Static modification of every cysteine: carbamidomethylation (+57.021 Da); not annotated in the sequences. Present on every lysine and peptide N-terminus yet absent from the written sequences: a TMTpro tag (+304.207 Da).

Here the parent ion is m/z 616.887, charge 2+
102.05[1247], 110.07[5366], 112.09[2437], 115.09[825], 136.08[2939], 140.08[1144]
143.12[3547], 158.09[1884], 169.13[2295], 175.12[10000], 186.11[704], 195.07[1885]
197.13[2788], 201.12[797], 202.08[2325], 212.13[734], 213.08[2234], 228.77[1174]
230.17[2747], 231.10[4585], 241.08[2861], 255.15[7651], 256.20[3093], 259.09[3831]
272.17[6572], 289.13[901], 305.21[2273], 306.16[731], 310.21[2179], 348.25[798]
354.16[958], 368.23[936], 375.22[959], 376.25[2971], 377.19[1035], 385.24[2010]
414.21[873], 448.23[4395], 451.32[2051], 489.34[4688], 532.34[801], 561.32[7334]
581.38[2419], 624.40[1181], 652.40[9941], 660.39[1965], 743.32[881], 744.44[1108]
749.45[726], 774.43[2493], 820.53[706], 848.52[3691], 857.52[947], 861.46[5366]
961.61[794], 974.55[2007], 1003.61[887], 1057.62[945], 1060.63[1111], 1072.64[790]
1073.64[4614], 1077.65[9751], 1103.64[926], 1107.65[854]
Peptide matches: {"ALYPVIPR": "confident"}
Modifications: only the fixed ones
Formula: C53[13C]7H98N12[15N]2O13
Theoretical neutral mass: 1231.7613 Da
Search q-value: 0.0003
Protein: Polyribonucleotide nucleotidyltransferase 1, mitochondrial (PNPT1, Q8TCS8)
Position in protein: 457-464
Residues whose order the peaks leave open: none
Peak assignments: 112.09 imm(R-17) | 136.08 imm(Y) | 175.12 y1 | 255.15 y2-17 | 272.17 y2 | 305.21 intact tag | 310.21 PVI internal | 348.25 a1 | 368.23 y3-17 | 376.25 b1 | 489.34 b2 | 581.38 y5 | 624.40 a3 | 652.40 b3 | 744.44 y6 | 749.45 b4 | 820.53 a5 | 848.52 b5 | 857.52 y7 | 961.61 b6

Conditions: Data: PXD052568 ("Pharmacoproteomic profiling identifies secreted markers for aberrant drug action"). Biological source: Homo sapiens. The digestion used trypsin.